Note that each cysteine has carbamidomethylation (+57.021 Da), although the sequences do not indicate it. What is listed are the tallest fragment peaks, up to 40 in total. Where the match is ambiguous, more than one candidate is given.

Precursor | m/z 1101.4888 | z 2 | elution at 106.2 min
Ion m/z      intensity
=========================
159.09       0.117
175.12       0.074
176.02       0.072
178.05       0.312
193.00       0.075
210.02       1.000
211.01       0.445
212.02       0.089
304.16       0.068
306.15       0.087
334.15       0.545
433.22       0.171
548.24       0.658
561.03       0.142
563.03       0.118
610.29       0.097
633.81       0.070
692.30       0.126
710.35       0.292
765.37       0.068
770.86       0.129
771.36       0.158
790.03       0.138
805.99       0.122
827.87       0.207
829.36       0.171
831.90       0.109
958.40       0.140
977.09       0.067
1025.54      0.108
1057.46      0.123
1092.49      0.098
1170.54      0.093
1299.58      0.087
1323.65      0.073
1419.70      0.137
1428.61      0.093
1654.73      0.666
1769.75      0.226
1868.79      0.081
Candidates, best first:
  VN(-nh3)HVDPEEEIVEHGAMEER [0.70]
  anything else [0.30]
Labelled peaks:
mz,ion
1654.73,y14
548.24,b5
334.15,b3
1769.75,b16
827.87,y14^2
829.36,y7
433.22,b4
958.40,y8
692.30,y6
1057.46,y9
1092.49,p-18^2
1428.61,y12
1170.54,y10
1299.58,y11
306.15,a3
1868.79,y16
175.12,y1
304.16,y2

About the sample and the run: Species in the dataset: Homo sapiens and Mus musculus. Protein cleavage by trypsin. MS used: Q Exactive.